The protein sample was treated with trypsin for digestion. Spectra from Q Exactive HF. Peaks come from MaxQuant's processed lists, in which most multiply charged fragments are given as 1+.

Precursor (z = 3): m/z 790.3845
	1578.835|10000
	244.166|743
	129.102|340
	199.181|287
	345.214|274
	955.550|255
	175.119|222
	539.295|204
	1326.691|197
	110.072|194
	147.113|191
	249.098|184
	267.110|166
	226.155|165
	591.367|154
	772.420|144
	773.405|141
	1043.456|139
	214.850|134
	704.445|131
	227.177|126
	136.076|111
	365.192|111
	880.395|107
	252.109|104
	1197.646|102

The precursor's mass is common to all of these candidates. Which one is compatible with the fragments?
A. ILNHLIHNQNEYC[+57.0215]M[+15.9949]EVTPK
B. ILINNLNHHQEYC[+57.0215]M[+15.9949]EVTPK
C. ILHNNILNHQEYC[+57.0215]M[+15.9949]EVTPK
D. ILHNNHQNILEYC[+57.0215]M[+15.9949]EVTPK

The answer is ILNHLIHNQNEYC[+57.0215]M[+15.9949]EVTPK, option A. b and y ions matched in the spectrum: 11 for A, 8 for B, 8 for C and 9 for D.

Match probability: 99%
Peaks accounted for: y1+ +K at 147.113, y2+ +P at 244.166, y3+ +T at 345.214, y7+ at 880.395, y8+ +Y at 1043.456, b2+ +IL at 227.177, b5+ +NHL at 591.367, b6+ +I at 704.445, b8+ +HN at 955.550, b10+ +QN at 1197.646, b11+ +E at 1326.691, y1-H2O+ at 129.102, y2-H2O+ at 226.155, a2+ at 199.181, internal LNH at 365.192, imm. H at 110.072, imm. Y at 136.076